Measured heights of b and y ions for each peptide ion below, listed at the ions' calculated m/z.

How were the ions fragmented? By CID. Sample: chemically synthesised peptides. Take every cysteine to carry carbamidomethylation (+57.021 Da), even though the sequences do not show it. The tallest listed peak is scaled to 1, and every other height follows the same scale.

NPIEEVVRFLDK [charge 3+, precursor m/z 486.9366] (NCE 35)
<pre>
147.113 ... 0.038 (y1)
212.103 ... 0.076 (b2)
261.650 ... 0.019 (y4^2+)
262.140 ... 0.019 (y2)
325.187 ... 0.113 (b3)
339.700 ... 0.189 (y5^2+)
375.224 ... 0.019 (y3)
389.235 ... 0.113 (y6^2+)
438.769 ... 0.623 (y7^2+)
454.230 ... 0.038 (b4)
469.259 ... 0.359 (b8^2+)
503.290 ... 0.283 (y8^2+)
522.292 ... 0.076 (y4)
567.811 ... 0.755 (y9^2+)
583.272 ... 0.057 (b5)
599.335 ... 0.038 (b10^2+)
624.353 ... 1.000 (y10^2+)
656.848 ... 0.189 (b11^2+)
672.880 ... 0.340 (y11^2+)
678.393 ... 0.019 (y5)
</pre>

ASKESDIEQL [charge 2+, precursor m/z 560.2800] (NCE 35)
<pre>
260.160 ... 0.180 (y2)
287.171 ... 0.080 (b3)
389.203 ... 0.290 (y3)
416.214 ... 0.130 (b4)
430.703 ... 0.220 (b8^2+)
481.245 ... 0.140 (y8^2+)
494.733 ... 1.000 (b9^2+)
502.287 ... 0.150 (y4)
503.246 ... 0.240 (b5)
524.761 ... 0.080 (y9^2+)
617.314 ... 0.100 (y5)
618.273 ... 0.300 (b6)
704.346 ... 0.100 (y6)
731.357 ... 0.720 (b7)
833.389 ... 0.090 (y7)
860.400 ... 0.470 (b8)
961.484 ... 0.050 (y8)
988.458 ... 0.170 (b9)
</pre>

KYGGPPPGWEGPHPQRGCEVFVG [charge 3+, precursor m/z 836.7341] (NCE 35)
<pre>
292.166 ... 0.041 (b2)
406.208 ... 0.041 (b4)
470.737 ... 0.041 (b9^2+)
503.261 ... 0.020 (b5)
574.779 ... 0.020 (y10^2+)
643.309 ... 0.061 (y11^2+)
680.825 ... 0.327 (b13^2+)
691.835 ... 0.082 (y12^2+)
697.367 ... 0.531 (b7)
720.346 ... 0.490 (y13^2+)
729.352 ... 1.000 (b14^2+)
754.388 ... 0.041 (b8)
767.339 ... 0.020 (y7)
784.867 ... 0.041 (y14^2+)
793.381 ... 0.122 (b15^2+)
871.432 ... 0.061 (b16^2+)
877.907 ... 0.020 (y15^2+)
899.942 ... 0.020 (b17^2+)
906.418 ... 0.020 (y16^2+)
923.440 ... 0.041 (y8)
940.468 ... 0.041 (b9)
954.944 ... 0.122 (y17^2+)
979.958 ... 0.061 (b18^2+)
1003.471 ... 0.224 (y18^2+)
1044.479 ... 0.184 (b19^2+)
1051.499 ... 0.224 (y9)
1069.510 ... 0.327 (b10)
1080.508 ... 0.204 (y20^2+)
1094.013 ... 0.653 (b20^2+)
1109.018 ... 0.633 (y21^2+)
1126.532 ... 0.041 (b11)
1148.552 ... 0.265 (y10)
1167.547 ... 0.694 (b21^2+)
1190.550 ... 0.653 (y22^2+)
1360.643 ... 0.041 (b13)
1439.685 ... 0.041 (y13)
</pre>

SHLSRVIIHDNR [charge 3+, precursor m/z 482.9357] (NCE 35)
<pre>
175.119 ... 0.020 (y1)
225.098 ... 0.230 (b2)
271.128 ... 0.060 (y4^2+)
289.162 ... 0.480 (y2)
291.161 ... 0.030 (b5^2+)
327.670 ... 0.030 (y5^2+)
338.182 ... 0.060 (b3)
340.696 ... 0.060 (b6^2+)
397.238 ... 0.150 (b7^2+)
404.189 ... 0.070 (y3)
425.214 ... 0.020 (b4)
433.746 ... 0.020 (y7^2+)
453.780 ... 0.330 (b8^2+)
511.796 ... 0.010 (y8^2+)
522.309 ... 0.060 (b9^2+)
541.248 ... 0.150 (y4)
555.312 ... 0.290 (y9^2+)
579.823 ... 0.370 (b10^2+)
611.854 ... 1.000 (y10^2+)
636.844 ... 0.020 (b11^2+)
654.332 ... 0.100 (y5)
680.384 ... 0.050 (b6)
767.416 ... 0.010 (y6)
793.468 ... 0.070 (b7)
906.552 ... 0.070 (b8)
</pre>

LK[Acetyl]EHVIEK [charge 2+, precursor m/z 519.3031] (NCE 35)
<pre>
276.155 ... 0.110 (y2)
284.197 ... 0.280 (b2)
381.729 ... 0.010 (b6^2+)
389.239 ... 0.200 (y3)
413.239 ... 0.150 (b3)
446.250 ... 0.050 (b7^2+)
462.761 ... 0.390 (y7^2+)
488.308 ... 0.120 (y4)
550.298 ... 0.090 (b4)
625.367 ... 0.310 (y5)
649.367 ... 0.230 (b5)
754.409 ... 1.000 (y6)
762.451 ... 0.310 (b6)
891.493 ... 0.360 (b7)
924.515 ... 0.070 (y7)
</pre>

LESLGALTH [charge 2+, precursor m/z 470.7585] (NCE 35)
<pre>
156.077 ... 0.120 (y1)
243.134 ... 0.480 (b2)
257.124 ... 0.030 (y2)
330.166 ... 0.100 (b3)
349.695 ... 0.020 (y7^2+)
370.208 ... 0.090 (y3)
414.217 ... 0.120 (y8^2+)
441.246 ... 0.080 (y4)
443.250 ... 0.140 (b4)
498.267 ... 0.380 (y5)
500.271 ... 0.030 (b5)
571.309 ... 0.120 (b6)
611.351 ... 0.110 (y6)
684.393 ... 0.020 (b7)
698.383 ... 1.000 (y7)
785.440 ... 0.090 (b8)
827.426 ... 0.040 (y8)
</pre>